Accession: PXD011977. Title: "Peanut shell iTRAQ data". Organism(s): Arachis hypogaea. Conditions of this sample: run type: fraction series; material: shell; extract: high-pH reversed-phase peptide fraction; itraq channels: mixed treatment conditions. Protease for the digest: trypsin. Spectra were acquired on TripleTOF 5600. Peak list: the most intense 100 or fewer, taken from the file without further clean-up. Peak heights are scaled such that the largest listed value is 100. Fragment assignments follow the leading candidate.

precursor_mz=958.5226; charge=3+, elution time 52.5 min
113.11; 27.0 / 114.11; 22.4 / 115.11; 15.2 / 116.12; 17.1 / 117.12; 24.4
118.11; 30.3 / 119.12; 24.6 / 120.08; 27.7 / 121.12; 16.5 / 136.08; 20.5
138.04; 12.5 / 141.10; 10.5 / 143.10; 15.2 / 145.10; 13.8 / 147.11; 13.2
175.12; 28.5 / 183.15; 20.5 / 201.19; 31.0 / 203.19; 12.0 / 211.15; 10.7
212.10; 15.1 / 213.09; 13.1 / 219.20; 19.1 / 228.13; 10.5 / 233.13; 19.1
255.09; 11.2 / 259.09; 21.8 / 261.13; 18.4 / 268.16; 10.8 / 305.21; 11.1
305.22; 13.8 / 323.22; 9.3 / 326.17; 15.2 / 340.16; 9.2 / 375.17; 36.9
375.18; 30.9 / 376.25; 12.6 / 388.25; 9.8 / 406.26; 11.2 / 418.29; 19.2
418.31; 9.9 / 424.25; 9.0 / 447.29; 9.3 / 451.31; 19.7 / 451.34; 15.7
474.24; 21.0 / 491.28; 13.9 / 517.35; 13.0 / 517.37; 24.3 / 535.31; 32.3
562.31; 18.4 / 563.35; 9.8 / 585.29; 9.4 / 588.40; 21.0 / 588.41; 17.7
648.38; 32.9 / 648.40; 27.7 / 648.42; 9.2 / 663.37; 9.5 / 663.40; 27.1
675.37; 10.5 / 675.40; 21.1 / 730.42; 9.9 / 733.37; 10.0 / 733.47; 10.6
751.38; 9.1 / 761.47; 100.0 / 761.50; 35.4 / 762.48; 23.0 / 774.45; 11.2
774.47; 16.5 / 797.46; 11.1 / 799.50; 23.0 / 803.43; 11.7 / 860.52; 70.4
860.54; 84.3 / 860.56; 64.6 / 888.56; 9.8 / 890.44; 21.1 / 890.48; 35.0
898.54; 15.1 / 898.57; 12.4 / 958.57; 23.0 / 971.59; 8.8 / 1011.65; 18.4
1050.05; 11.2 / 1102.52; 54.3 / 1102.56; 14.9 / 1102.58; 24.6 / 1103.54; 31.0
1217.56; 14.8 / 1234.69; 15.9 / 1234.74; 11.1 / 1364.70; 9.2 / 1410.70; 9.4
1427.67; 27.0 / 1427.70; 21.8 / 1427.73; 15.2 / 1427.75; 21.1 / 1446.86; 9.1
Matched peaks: y1 at 175.12, y7 at 803.43, y8 at 890.44, y10 at 1102.52, y11 at 1217.56, y13 at 1427.70, b1 at 406.26, b2 at 535.31, b3 at 648.40, b4 at 761.47, b5 at 860.54, b8 at 1234.69, b10 at 1446.86, y13-NH3 at 1410.70, int PLD at 326.17, int PYN at 375.17, int VPYN at 474.24, immonium Y at 136.08, tag reporter at 113.11, tag reporter at 114.11, tag reporter at 115.11, tag reporter at 116.12, tag reporter at 117.12, tag reporter at 118.11, tag reporter at 119.12, tag reporter at 121.12
First choice: (itraq8)-TEILVPYNVLPLDPDSANQAIMR
Chance of being right: 99%
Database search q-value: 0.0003
Protein match: 1,3-beta-glucan synthase (Ahy_A04g017064, A0A445D9U5)
Location: 182-204
Protein's organism: Arachis hypogaea